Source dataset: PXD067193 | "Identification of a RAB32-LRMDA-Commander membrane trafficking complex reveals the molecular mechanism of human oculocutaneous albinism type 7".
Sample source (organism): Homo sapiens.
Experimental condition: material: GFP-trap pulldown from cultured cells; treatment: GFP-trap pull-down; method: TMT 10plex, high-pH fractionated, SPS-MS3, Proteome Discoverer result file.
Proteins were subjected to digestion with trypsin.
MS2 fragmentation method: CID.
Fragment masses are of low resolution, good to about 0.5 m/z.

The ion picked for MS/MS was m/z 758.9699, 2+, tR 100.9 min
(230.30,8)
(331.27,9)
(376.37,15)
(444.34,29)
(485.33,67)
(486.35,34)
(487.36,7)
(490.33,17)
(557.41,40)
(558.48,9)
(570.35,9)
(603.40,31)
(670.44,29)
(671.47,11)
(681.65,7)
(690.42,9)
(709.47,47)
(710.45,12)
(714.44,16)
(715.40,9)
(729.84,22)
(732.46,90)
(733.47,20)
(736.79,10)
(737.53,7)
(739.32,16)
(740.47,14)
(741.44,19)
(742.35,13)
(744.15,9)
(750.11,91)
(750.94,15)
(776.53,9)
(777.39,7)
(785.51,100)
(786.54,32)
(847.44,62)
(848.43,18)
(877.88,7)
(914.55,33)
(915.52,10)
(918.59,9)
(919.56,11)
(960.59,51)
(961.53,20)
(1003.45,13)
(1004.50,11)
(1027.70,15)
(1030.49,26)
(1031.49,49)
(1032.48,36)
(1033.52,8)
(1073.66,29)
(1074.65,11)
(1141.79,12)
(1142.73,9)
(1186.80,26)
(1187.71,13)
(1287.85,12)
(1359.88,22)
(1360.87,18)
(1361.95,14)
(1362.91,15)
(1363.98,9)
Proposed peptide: (tmt)-TLLIDELNK(tmt) (0.99)
PTMs: a TMT 6/10/11-plex tag on the N-terminus and a TMT 6/10/11-plex tag on K9
Error: -1.7 ppm
Bonds covered: 8 of 8
Fragment assignments:
ion	m/z
b_1	331.27
y_1	376.37
b_2	444.34
y_2	490.33
b_3	557.41
b_3 isotope	558.48
y_3	603.40
b_4	670.44
b_4 isotope	671.47
y_4-H2O	714.44
y_4	732.46
y_4 isotope	733.47
prec-H2O 2+	750.11
b_5	785.51
b_5 isotope	786.54
y_5	847.44
y_5 isotope	848.43
b_6	914.55
b_6 isotope	915.52
y_6	960.59
y_6 isotope	961.53
b_7	1027.70
y_7	1073.66
y_7 isotope	1074.65
b_8	1141.79
b_8 isotope	1142.73
y_8	1186.80
y_8 isotope	1187.71